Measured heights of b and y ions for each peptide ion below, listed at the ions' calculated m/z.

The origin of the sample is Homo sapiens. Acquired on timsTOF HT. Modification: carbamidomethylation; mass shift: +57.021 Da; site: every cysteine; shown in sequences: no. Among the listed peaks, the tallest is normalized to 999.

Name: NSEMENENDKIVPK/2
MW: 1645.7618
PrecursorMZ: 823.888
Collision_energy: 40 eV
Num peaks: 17
244.166 430 y2
331.125 999 b3
343.234 419 y3
456.318 312 y4
462.165 647 b4
705.251 234 b6
813.483 430 y7
834.293 692 b7
942.525 279 y8
948.336 234 b8
1056.568 541 y9
1063.363 463 b9
1185.611 167 y10
1191.458 240 b10
1304.542 301 b11
1316.651 212 y11
1403.611 223 b12

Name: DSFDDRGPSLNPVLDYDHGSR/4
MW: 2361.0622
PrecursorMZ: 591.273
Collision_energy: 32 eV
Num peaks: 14
319.172 493 y3
425.178 708 y7²⁺
456.231 694 y4
481.720 611 y8²⁺
489.202 999 b9²⁺
571.258 493 y5
579.781 888 y10²⁺
734.322 361 y6
757.368 964 b14²⁺
793.311 652 b7
849.349 402 y7
962.433 361 y8
1061.501 264 y9
1204.523 506 b11

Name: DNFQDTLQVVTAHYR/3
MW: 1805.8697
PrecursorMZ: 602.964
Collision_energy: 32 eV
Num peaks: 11
230.077 684 b2
338.182 449 y2
475.241 999 y3
546.278 684 y4
647.326 402 y5
651.844 530 y11²⁺
715.873 362 y12²⁺
746.394 436 y6
845.463 309 y7
973.521 684 y8
1086.605 208 y9

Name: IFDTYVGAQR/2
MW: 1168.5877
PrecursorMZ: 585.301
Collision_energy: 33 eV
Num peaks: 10
376.187 999 b3
431.236 976 y4
477.234 799 b4
530.305 400 y5
640.298 530 b5
693.368 607 y6
794.416 577 y7
796.388 261 b7
909.442 799 y8
1056.511 645 y9

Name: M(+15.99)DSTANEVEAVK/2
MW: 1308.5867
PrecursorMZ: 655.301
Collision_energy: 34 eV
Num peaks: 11
263.070 359 b2
350.102 421 b3
446.261 476 y4
451.149 297 b4
545.329 851 y5
674.372 507 y6
788.415 398 y7
859.452 952 y8
960.500 999 y9
1047.532 406 y10
1162.559 359 y11

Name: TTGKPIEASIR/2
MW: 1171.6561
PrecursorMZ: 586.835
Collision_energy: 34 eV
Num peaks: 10
375.235 223 y3
388.219 370 b4
446.272 216 y4
485.272 194 b5
575.315 179 y5
598.356 501 b6
688.399 99 y6
785.452 999 y7
885.468 252 b9
970.568 135 y9

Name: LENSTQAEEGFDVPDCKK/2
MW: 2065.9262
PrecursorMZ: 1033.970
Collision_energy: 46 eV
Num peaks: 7
357.177 824 b3
647.318 999 y5
744.352 161 b7
746.387 342 y6
1002.437 496 b9
1194.546 545 y10
1420.623 440 b13

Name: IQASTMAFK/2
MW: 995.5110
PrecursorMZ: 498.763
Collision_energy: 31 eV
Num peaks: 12
242.150 87 b2
294.181 416 y2
313.187 89 b3
365.218 409 y3
400.219 52 b4
496.259 218 y4
597.307 47 y5
632.307 92 b6
684.339 447 y6
755.376 999 y7
850.413 114 b8
883.434 186 y8

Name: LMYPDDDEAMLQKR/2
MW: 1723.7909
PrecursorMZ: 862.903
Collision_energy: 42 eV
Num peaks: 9
303.214 999 y2
408.195 227 b3
544.357 560 y4
675.397 734 y5
746.434 492 y6
990.504 356 y8
1181.449 424 b10
1220.558 333 y10
1317.610 386 y11

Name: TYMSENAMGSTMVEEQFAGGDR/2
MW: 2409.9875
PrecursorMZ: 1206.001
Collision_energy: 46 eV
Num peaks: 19
290.146 834 y2
396.159 733 b3
404.189 495 y4
475.226 999 y5
483.191 504 b4
622.294 440 y6
726.276 669 b6
750.353 605 y7
797.313 568 b7
879.396 632 y8
928.354 697 b8
1008.438 980 y9
1072.407 889 b10
1107.506 412 y10
1173.455 898 b11
1339.595 550 y12
1403.564 513 b13
1426.627 220 y13
1483.648 477 y14

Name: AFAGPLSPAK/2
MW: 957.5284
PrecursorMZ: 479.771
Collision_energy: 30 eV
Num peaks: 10
219.113 306 b2
290.150 314 b3
315.203 951 y3
402.235 303 y4
515.319 118 y5
612.372 153 y6
669.393 411 y7
740.430 999 y8
741.393 226 b8
887.499 247 y9